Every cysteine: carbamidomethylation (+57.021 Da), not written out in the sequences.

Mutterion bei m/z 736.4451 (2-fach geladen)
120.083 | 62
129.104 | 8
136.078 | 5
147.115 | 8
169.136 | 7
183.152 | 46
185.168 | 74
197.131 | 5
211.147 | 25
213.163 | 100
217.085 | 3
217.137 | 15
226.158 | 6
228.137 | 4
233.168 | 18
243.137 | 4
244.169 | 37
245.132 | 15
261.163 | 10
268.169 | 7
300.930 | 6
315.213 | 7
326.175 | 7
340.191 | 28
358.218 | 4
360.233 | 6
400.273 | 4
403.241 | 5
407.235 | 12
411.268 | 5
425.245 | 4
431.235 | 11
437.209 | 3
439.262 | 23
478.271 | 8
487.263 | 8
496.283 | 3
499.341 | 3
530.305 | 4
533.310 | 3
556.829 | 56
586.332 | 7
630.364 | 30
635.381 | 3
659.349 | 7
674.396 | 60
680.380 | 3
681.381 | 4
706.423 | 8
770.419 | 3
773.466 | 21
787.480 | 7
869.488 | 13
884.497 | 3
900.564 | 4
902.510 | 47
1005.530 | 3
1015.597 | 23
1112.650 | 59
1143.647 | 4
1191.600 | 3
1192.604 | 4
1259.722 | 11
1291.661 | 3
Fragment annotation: imm. F at 120.083 | y1-H2O at 129.104 | imm. Y at 136.078 | y1 at 147.115 | VP-CO internal at 169.136 | PI-CO internal at 183.152 | a2 at 185.168 | VP internal at 197.131 | PI internal at 211.147 | b2 at 213.163 | FP-CO internal at 217.137 | y2-H2O at 226.158 | IF-CO internal at 233.168 | IE internal at 243.137 | y2 at 244.169 | FP internal at 245.132 | IF internal at 261.163 | PVA internal at 268.169 | EVP internal at 326.175 | PIE internal at 340.191 | IFP internal at 358.218 | b3 at 360.233 | y3 at 407.235 | EVPV internal at 425.245 | PVAY internal at 431.235 | PIEV internal at 439.262 | y4 at 478.271 | FPIE internal at 487.263 | y10^2 at 556.829 | y11^2 at 630.364 | PIEVPV internal at 635.381 | y6 at 674.396 | y7 at 773.466 | y8-H2O at 884.497 | y8 at 902.510 | y9 at 1015.597 | y10 at 1112.650 | y11 at 1259.722
Peptide matches:
1. VIFPIEVPVAYPK | very strong
PTMs: none
Monoisotopic mass: 1470.8486 Da
Share of listed intensity explained: 88%
Bonds covered: 10 of 12
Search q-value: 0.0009
Neutral mass: 1470.876 Da

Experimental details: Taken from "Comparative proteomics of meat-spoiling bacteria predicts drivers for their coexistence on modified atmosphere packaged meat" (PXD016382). Conditions of this sample: material: bacterial cells; medium: meat simulation medium; time: exponential growth phase. Enzyme used for proteolysis: trypsin. Note that the data were acquired on Q Exactive HF-X with HCD fragmentation.